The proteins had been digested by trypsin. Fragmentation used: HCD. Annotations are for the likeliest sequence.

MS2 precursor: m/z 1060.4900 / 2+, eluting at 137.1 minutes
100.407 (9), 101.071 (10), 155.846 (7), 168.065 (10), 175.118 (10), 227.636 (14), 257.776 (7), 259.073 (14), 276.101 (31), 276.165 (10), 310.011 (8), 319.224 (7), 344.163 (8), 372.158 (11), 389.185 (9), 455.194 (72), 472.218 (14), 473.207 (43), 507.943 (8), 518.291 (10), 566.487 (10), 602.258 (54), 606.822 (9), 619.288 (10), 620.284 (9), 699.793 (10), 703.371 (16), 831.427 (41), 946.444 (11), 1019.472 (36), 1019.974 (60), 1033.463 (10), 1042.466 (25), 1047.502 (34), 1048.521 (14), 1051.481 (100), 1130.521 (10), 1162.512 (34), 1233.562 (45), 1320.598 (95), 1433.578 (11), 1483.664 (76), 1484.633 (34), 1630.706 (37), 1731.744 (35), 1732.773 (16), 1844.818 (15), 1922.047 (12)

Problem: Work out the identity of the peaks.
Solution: y1 +R at 175.12 | y2 +T at 276.17 | y4 +EL at 518.29 | y6 +GQ at 703.37 | y7 +Q at 831.43 | y8 +D at 946.44 | y9 +T at 1047.50 | y10 +D at 1162.51 | y11 +A at 1233.56 | y12 +S at 1320.60 | y13 +Y at 1483.66 | y14 +F at 1630.71 | b2 +QM[+15.9949] at 276.10 | b3 +L at 389.19 | b16 at 1844.82 | b2-NH3 at 259.07 | b3-NH3 at 372.16 | b4-H2O at 472.22 | b4-NH3 at 473.21 | b5-H2O at 619.29 | a1 at 101.07 | prec-H2O 2+ at 1051.48

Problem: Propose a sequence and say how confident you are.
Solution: QM[+15.9949]LTFYSADTDQGQELTR
How sure: very likely, 90%

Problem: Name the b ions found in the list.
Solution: b2, b3 and b16.

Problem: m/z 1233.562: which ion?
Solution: The peak at m/z 1233.562 is y11: the last 11 residues (ADTDQGQELTR), charge 1+.

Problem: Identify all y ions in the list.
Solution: y1, y2, y4, y6, y7, y8, y9, y10, y11, y12, y13 and y14.